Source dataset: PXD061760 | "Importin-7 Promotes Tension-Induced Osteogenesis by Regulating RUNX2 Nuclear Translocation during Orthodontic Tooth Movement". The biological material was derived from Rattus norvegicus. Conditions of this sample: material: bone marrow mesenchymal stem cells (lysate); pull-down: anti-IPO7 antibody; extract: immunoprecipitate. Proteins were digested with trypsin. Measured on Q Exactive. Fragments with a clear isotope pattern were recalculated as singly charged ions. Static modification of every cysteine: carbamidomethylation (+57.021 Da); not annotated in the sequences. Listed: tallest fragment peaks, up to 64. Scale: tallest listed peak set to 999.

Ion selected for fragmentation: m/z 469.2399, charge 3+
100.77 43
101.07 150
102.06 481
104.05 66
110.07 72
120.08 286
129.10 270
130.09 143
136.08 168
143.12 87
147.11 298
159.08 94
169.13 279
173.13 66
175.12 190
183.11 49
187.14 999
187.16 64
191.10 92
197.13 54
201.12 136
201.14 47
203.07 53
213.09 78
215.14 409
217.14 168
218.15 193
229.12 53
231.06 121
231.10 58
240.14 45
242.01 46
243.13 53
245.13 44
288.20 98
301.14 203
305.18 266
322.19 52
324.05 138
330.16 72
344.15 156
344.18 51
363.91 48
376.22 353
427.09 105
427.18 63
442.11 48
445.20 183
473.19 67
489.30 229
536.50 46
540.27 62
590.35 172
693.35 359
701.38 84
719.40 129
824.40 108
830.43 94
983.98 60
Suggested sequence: TIDDLEETLASAK
Posterior probability: 99%
Modifications: none
Elemental formula: C59H100N14O25
Precursor error: -0.4 ppm
Backbone bonds with an ion: 10 of 12
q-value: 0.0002
From protein: Isoform 2 of Tropomyosin beta chain (Tpm2, P58775-2)
Protein positions: 252-264
Observed mass: 1404.698 Da
Peak assignments: immonium E 102.06; y1-H2O 129.10; y1-NH3 130.09; y1 147.11; internal-AS 159.08; a2 187.14; b2-H2O 197.13; y2-NH3 201.12; internal-DD-CO 203.07; internal-ET-H2O 213.09; b2 215.14; y2 218.15; internal-ID 229.12; internal-DD 231.06; internal-ET 231.10; internal-LE 243.13; y3 305.18; b3 330.16; internal-IDD 344.15; internal-ETL 344.18; y4 376.22; b4-H2O 427.18; b4 445.20; internal-DDLE 473.19; y5 489.30; b5-H2O 540.27; y6 590.35; y7-H2O 701.38; y7 719.40; y8-H2O 830.43